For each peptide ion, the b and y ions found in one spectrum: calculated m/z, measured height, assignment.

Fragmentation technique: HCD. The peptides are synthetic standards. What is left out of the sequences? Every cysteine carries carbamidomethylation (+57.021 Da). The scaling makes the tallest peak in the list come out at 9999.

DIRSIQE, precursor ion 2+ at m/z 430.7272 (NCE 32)
148.060 5698 y1
229.118 800 b2
236.629 200 b4^2+
276.119 400 y2
385.219 2400 b3
472.251 6699 b4
585.336 9999 b5
632.336 2300 y5
713.394 4399 b6

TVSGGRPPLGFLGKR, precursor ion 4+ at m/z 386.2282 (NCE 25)
175.119 600 y1
201.123 1500 b2
237.163 700 y4^2+
303.214 100 y2
310.698 600 y5^2+
339.208 600 y6^2+
360.235 2700 y3
418.919 600 y12^3+
433.248 100 b9^2+
447.930 9999 y13^3+
473.319 1899 y4
480.953 200 y14^3+
492.803 400 y9^2+
599.364 1600 y11^2+
620.388 600 y5
627.875 2900 y12^2+
671.391 900 y13^2+
677.409 2600 y6
790.493 200 y7

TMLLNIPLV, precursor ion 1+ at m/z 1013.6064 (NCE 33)
231.170 800 y2
233.095 8700 b2
328.223 5097 y3
346.180 9999 b3
441.307 700 y4
459.264 2700 b4
573.307 3000 b5
686.391 2800 b6

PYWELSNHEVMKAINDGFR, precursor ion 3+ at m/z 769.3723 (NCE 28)
175.119 400 y1
261.123 3701 b2
379.209 1899 y3
447.203 1100 b3
460.751 400 y8^2+
526.271 400 y9^2+
575.805 300 y10^2+
576.245 1100 b4
578.757 1300 b9^2+
608.279 900 y5
628.291 800 b10^2+
640.327 500 y11^2+
689.329 500 b5
708.856 600 y12^2+
721.363 1000 y6
757.858 500 b12^2+
765.878 700 y13^2+
776.361 100 b6
792.400 2300 y7
793.377 1400 b13^2+
809.394 3401 y14^2+
849.919 400 b14^2+
865.936 3501 y15^2+
920.495 900 y8
930.457 4099 y16^2+
964.454 500 b16^2+
1023.497 9999 y17^2+
1051.535 1100 y9
1105.028 2199 y18^2+
1150.604 700 y10
1156.506 400 b9
1255.574 400 b10
1279.646 100 y11
1386.615 300 b11

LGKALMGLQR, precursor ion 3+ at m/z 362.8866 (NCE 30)
171.113 600 b2
175.119 1999 y1
208.634 100 y3^2+
299.208 400 b3
303.178 3000 y2
370.245 1400 b4
416.262 1300 y3
458.773 100 y8^2+
473.283 9999 y4
483.329 1200 b5
487.284 400 y9^2+
604.324 3100 y5
671.391 300 b7
717.408 1700 y6
788.445 3300 y7

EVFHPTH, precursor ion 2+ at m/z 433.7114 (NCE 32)
156.077 8500 y1
229.118 1300 b2
246.122 1899 y4^2+
257.124 2300 y2
319.656 1100 y5^2+
354.177 9999 y3
369.190 400 y6^2+
491.236 800 y4
513.246 200 b4
638.305 1300 y5
711.346 200 b6
737.373 200 y6

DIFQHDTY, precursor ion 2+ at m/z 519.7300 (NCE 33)
182.081 9999 y1
229.118 5400 b2
283.129 700 y2
376.187 400 b3
405.674 1200 y6^2+
504.245 200 b4
535.215 9999 y4
641.304 500 b5
663.273 1100 y5
756.331 1800 b6
810.342 7699 y6
857.379 1300 b7

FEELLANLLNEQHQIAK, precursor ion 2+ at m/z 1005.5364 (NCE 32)
147.113 900 y1
218.150 2199 y2
277.118 7001 b2
331.234 1200 y3
406.161 9999 b3
459.293 1500 y4
519.245 5497 b4
596.352 3000 y5
632.329 1400 b5
654.357 600 y11^2+
689.875 900 y12^2+
703.366 1100 b6
724.410 1500 y6
746.418 1100 y13^2+
802.960 800 y14^2+
817.409 900 b7
840.423 200 b14^2+
853.453 1500 y7
867.481 800 y15^2+
930.493 1200 b8
932.002 300 y16^2+
932.484 300 b16^2+
967.496 4799 y8
1043.577 200 b9
1080.580 5297 y9
1193.664 2800 y10
1286.663 100 b11
1307.707 5400 y11
1378.744 7499 y12
1491.828 2700 y13
1551.780 300 b13
1604.912 400 y14
1679.839 400 b14
1733.954 200 y15
1792.923 200 b15

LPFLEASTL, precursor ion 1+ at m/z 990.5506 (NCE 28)
211.144 1999 b2
233.150 100 y2
320.182 200 y3
358.213 9999 b3
391.219 300 y4
471.297 4399 b4
520.261 600 y5
600.339 8998 b5
633.345 1200 y6
671.376 8798 b6
758.408 3100 b7
780.414 300 y7
859.456 1600 b8
877.467 2099 y8

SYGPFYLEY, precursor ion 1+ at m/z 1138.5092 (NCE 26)
251.103 105 b2
308.124 526 b3
311.124 842 y2
405.177 421 b4
424.208 526 y3
552.245 4316 b5
587.271 1999 y4
715.309 9999 b6
734.340 211 y5
828.393 8944 b7
831.392 6840 y6
888.414 8944 y7
957.435 7367 b8
1051.477 526 y8

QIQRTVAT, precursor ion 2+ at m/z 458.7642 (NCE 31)
120.066 8398 y1
191.103 3000 y2
242.150 500 b2
314.182 700 b5^2+
399.235 1500 b7^2+
526.310 400 b4
547.320 2099 y5
627.357 1600 b5
675.378 9999 y6
726.426 1899 b6
788.462 1800 y7
797.463 1400 b7